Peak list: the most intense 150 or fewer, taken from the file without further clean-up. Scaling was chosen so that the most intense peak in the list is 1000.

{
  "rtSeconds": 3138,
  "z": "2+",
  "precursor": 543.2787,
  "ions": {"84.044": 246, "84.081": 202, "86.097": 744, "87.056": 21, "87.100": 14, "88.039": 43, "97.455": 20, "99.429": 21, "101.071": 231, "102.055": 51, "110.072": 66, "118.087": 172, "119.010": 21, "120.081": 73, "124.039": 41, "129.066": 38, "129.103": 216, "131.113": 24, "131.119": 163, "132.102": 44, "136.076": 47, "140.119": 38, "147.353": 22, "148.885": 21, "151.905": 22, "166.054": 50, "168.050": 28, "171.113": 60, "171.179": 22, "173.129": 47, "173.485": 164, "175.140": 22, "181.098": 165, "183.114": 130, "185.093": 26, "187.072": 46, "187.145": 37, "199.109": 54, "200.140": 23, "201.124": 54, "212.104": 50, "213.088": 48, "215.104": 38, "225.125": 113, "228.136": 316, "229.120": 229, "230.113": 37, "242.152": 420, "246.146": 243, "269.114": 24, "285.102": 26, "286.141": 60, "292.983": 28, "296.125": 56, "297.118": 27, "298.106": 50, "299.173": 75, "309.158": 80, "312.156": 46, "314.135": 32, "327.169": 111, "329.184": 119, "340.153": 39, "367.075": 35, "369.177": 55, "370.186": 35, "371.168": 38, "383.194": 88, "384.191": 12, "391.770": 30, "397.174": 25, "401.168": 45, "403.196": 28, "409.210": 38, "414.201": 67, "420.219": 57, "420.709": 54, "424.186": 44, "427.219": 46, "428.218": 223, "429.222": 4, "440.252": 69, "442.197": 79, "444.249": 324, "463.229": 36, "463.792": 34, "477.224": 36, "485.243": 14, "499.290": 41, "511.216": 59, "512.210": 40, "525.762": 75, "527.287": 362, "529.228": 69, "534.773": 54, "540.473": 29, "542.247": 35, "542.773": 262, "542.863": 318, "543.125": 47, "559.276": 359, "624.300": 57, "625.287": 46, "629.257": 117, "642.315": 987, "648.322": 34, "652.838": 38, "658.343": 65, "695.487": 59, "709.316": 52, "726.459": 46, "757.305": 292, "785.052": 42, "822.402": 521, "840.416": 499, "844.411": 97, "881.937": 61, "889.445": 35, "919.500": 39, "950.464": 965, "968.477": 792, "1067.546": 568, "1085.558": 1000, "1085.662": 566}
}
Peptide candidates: {"IQGEVDPTQV": "confident, 99%"}
Formula: C46H76N12O18
Calculated monoisotopic mass: 1084.5401 Da
Matched intensity: 66%
Cleavages seen: 7 of 9
Stretches of unproven order: I1-Q2, P7-T8
Ion assignments:
y_1 +V: 118.087
y_2 +Q: 246.146
y_4 +PT: 444.249
y_5 +D: 559.276
y_6 +V: 658.343
y_8 +GE: 844.411
b_2 +IQ: 242.152
b_3 +G: 299.173
b_4 +E: 428.218
b_5 +V: 527.287
b_6 +D: 642.315
b_8 +PT: 840.416
b_9 +Q: 968.477
y_2-H2O: 228.136
y_2-NH3: 229.120
y_3-H2O: 329.184
y_4-NH3: 427.219
b_2-NH3: 225.125
b_6-H2O: 624.300
b_6-NH3: 625.287
b_8-H2O: 822.402
b_9-H2O: 950.464
a_5: 499.290
parent-NH3 2+: 534.773
parent: 1085.558
int(PT-CO): 171.113
int(PT-H2O): 181.098
int(DP-CO): 185.093
int(GE): 187.072
int(PT): 199.109
int(TQ-H2O): 212.104
int(DP): 213.088
int(VD): 215.104
int(TQ): 230.113
int(GEV): 286.141
int(DPT-H2O): 296.125
int(PTQ-H2O): 309.158
int(VDP): 312.156
int(DPT): 314.135
int(PTQ): 327.169
int(GEVD): 401.168
int(QGEV): 414.201
int(DPTQ): 442.197
Imm-E-H2O: 84.044
Imm-L/I: 86.097
Imm-D: 88.039
Imm-Q: 101.071
Imm-E: 102.055
Imm-L/I iso1: 87.100
b_4 iso1: 429.222

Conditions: Organism(s): Homo sapiens. Sample conditions: run type: fraction series; strain: SK-N-MC expressing HLA-A*02:01; material: cells; health: Ewing sarcoma; treatment: untreated; extract: HLA class I peptides (bb7.2 immunoprecipitation); fraction: 2. There was no protease digestion in this experiment. Spectrometer: Orbitrap Fusion.